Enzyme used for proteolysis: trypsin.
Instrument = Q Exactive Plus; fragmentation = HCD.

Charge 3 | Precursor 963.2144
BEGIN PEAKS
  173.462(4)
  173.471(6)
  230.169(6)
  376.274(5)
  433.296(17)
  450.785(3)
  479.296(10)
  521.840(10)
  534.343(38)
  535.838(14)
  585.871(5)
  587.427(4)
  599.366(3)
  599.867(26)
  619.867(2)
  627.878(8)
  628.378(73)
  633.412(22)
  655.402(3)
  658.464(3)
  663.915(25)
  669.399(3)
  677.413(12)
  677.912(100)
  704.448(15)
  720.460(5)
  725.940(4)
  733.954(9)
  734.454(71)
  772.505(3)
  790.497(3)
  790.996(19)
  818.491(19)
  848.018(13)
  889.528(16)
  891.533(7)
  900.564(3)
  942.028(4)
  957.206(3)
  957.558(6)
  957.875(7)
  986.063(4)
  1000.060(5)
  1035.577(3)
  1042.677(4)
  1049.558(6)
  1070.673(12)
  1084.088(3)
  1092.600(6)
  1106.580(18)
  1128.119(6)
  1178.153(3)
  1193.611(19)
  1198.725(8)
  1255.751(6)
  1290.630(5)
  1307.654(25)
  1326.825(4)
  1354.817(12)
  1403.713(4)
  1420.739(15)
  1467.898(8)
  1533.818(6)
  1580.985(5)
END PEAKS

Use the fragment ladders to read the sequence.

Precursor m/z 963.2144, charge 3+, neutral mass 2886.621 Da.

y series, read from the C-terminus, starting from water plus a proton (19.018):
y1 376.274: +357.256 = K(+229.16)
y2 433.296: +57.022 = G
y3 534.343: +101.047 = T
y4 633.412: +99.069 = V
y5 704.448: +71.036 = A
y6 818.491: +114.043 = N
y7 889.528: +71.037 = A
y8 1049.558: +160.030 = C(+57.02)
y9 1106.580: +57.022 = G
y10 1193.611: +87.031 = S
y11 1307.654: +114.043 = N
y12 1420.739: +113.085 = L/I
y13 1533.818: +113.079 = L/I
The whole peptide (MH+) lies 1353.81 above the last y ion, matching a gap that this step does not resolve

b fragments, read from the N-terminus, starting with one proton (1.007):
b1 587.427: +586.420 = K(+229.16) with the terminal +229.16
b2 658.464: +71.037 = A
b3 772.505: +114.041 = N
b4 900.564: +128.059 = Q
b6 1070.673: +170.109 = a gap that could be A + V, or G + L/I
b7 1198.725: +128.052 = Q
b8 1255.751: +57.026 = G
b9 1354.817: +99.066 = V
b10 1467.898: +113.081 = L/I
b11 1580.985: +113.087 = L/I

From these steps alone: [TMT6plex]-K[TMT6plex]ANQ[gap 170.109]QGVLLNSGC[Carbamidomethyl]ANAVTGK[TMT6plex]. Read L as L or I.

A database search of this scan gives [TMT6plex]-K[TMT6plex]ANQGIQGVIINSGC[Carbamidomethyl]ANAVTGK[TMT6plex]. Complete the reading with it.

Gap 170.109 -> GI (170.106)
Its calculated mass is 2886.632 Da, and the precursor gives 2886.621.

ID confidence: almost certain, 99%
Interpreted peaks: whole tag (230.169), y1 (376.274), y2 (433.296), b4(2+) (450.785), b5(2+) (479.296), y3 (534.343), b6(2+) (535.838), b1 (587.427), b7(2+) (599.867), b8-NH3(2+) (619.867), b8(2+) (628.378), y4 (633.412), b2 (658.464), b9-NH3(2+) (669.399), b9(2+) (677.912), y5 (704.448), b10-NH3(2+) (725.940), b10(2+) (734.454), b3 (772.505), b11(2+) (790.996), y6 (818.491), b12(2+) (848.018), y7 (889.528), b13(2+) (891.533), b4 (900.564), p-H2O(3+) (957.206), b15(2+) (1000.060), b16(2+) (1035.577), a6 (1042.677), y8 (1049.558), b6 (1070.673), b17-NH3(2+) (1084.088), b17(2+) (1092.600), y9 (1106.580), b18(2+) (1128.119), y10 (1193.611), b7 (1198.725), b8 (1255.751), y11-NH3 (1290.630), y11 (1307.654), a9 (1326.825), b9 (1354.817), y12-NH3 (1403.713), y12 (1420.739), b10 (1467.898), y13 (1533.818), b11 (1580.985)